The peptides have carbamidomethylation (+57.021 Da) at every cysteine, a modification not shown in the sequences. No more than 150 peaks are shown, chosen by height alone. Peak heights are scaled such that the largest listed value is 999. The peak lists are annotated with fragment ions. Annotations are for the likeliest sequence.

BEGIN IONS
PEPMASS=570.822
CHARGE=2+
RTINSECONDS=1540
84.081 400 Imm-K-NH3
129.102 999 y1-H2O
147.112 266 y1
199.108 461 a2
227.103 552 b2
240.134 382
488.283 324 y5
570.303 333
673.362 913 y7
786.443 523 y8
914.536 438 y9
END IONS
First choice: PEKLGQGGVQK
Confidence: confident, 99%
Monoisotopic mass: 1139.6299 Da
Matched intensity: 87%
Backbone bonds with an ion: 5 of 10
Measured neutral mass: 1139.629 Da

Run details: Proteolytic enzyme: trypsin. The peptides were measured on Q Exactive Plus.